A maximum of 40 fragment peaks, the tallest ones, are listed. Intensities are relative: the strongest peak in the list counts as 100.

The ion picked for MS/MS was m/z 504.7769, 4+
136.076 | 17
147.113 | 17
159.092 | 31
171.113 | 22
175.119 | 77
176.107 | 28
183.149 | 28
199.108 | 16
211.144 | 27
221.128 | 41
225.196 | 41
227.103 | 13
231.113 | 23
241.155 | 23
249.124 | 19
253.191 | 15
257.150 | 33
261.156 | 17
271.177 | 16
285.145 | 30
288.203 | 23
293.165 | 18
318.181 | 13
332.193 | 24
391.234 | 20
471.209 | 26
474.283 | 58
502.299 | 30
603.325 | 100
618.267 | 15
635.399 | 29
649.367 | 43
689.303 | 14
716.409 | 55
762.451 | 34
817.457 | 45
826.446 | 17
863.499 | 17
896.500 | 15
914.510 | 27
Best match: [Acetyl]-LEADVHGKPLPTIEWLR (almost certain, 99%)
PTMs: acetylation on the N-terminus; Mass error: -2.7 ppm; Matched intensity: 54%; Protein: Titin (TTN, Q8WZ42); Residues: 24572-24588; Measured neutral mass: 2015.078 Da; Order not shown by the fragments: L1-E2, A3-D4, V5-L10
Peaks accounted for:
136.076 | 17 ?
147.113 | 17 ?
159.092 | 31 W immonium
171.113 | 22 int PT-CO
175.119 | 77 y1
176.107 | 28 ?
183.149 | 28 int PL-CO
199.108 | 16 int PT
211.144 | 27 int PL
221.128 | 41 ?
225.196 | 41 ?
227.103 | 13 ?
231.113 | 23 ?
241.155 | 23 ?
249.124 | 19 ?
253.191 | 15 ?
257.150 | 33 a2
261.156 | 17 ?
271.177 | 16 y2-NH3
285.145 | 30 b2
288.203 | 23 y2
293.165 | 18 ?
318.181 | 13 ?
332.193 | 24 ?
391.234 | 20 ?
471.209 | 26 b4
474.283 | 58 y3
502.299 | 30 ?
603.325 | 100 y4
618.267 | 15 ?
635.399 | 29 ?
649.367 | 43 ?
689.303 | 14 ?
716.409 | 55 y5
762.451 | 34 ?
817.457 | 45 y6
826.446 | 17 ?
863.499 | 17 ?
896.500 | 15 y7-H2O
914.510 | 27 y7

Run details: Taxonomy: Homo sapiens. Sample details: clinical group: histologically normal; time: fetal; material: heart; extract: SDS-PAGE gel protein fractionation; method: gel fractionation, LTQ Orbitrap Velos; fraction: 04. The sample was digested using trypsin. Which fragmentation method? HCD.